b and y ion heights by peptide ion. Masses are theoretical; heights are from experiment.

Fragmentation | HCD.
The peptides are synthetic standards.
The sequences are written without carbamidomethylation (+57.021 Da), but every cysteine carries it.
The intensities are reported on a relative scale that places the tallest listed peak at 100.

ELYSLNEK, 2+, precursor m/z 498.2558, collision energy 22
147.113 = 7 "y1", 243.134 = 22 "b2", 276.155 = 6 "y2", 377.193 = 64 "y6 2+", 390.198 = 32 "y3", 406.197 = 3 "b3", 433.735 = 4 "y7 2+", 503.282 = 34 "y4", 590.314 = 100 "y5", 753.378 = 78 "y6",
866.462 = 1 "y7"

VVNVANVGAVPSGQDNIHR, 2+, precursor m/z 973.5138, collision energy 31
175.119 = 8 "y1", 199.144 = 6 "b2", 312.178 = 5 "y2", 313.187 = 39 "b3", 412.255 = 10 "b4", 483.293 = 8 "b5", 539.305 = 15 "y4", 597.336 = 10 "b6", 654.332 = 3 "y5", 696.404 = 11 "b7",
753.425 = 3 "b8", 824.462 = 5 "b9", 839.412 = 3 "y7", 923.531 = 3 "b10", 926.444 = 3 "y8", 1023.497 = 100 "y9", 1122.565 = 18 "y10", 1193.602 = 12 "y11", 1250.624 = 68 "y12", 1349.692 = 15 "y13",
1463.735 = 17 "y14", 1534.772 = 16 "y15", 1633.840 = 1 "y16", 1747.883 = 1 "y17"

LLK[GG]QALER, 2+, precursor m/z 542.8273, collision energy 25
175.119 = 16 "y1", 227.175 = 22 "b2", 304.162 = 16 "y2", 417.246 = 14 "y3", 429.743 = 100 "y6 2+", 469.313 = 45 "b3", 486.285 = 66 "y7 2+", 488.283 = 26 "y4", 597.372 = 7 "b4", 616.341 = 73 "y5",
668.409 = 6 "b5", 781.493 = 8 "b6", 858.479 = 94 "y6", 910.536 = 8 "b7", 971.563 = 8 "y7"

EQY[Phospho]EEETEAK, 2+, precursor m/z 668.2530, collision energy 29
147.113 = 22 "y1", 218.150 = 49 "y2", 258.108 = 10 "b2", 347.193 = 22 "y3", 448.240 = 60 "y4", 501.138 = 2 "b3", 577.283 = 47 "y5", 603.732 = 10 "y9 2+", 706.325 = 55 "y6", 835.368 = 50 "y7",
1078.398 = 100 "y8"

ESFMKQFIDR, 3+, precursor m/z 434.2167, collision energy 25
175.119 = 33 "y1", 202.119 = 7 "y3 2+", 217.082 = 6 "b2", 275.653 = 9 "y4 2+", 290.146 = 80 "y2", 339.682 = 2 "y5 2+", 364.150 = 2 "b3", 403.230 = 100 "y3", 403.730 = 86 "y6 2+", 469.250 = 67 "y7 2+",
542.784 = 61 "y8 2+", 550.298 = 76 "y4", 586.300 = 25 "y9 2+", 678.357 = 39 "y5", 751.344 = 2 "b6", 806.452 = 11 "y6", 937.492 = 3 "y7"

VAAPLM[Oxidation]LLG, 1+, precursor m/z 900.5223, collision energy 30
171.113 = 10 "b2", 189.123 = 3 "y2", 242.150 = 15 "b3", 302.207 = 3 "y3", 339.203 = 16 "b4", 449.243 = 25 "y4", 452.287 = 19 "b5", 562.327 = 4 "y5", 599.322 = 47 "b6", 659.380 = 100 "y6",
712.406 = 44 "b7", 730.417 = 34 "y7", 825.490 = 13 "b8"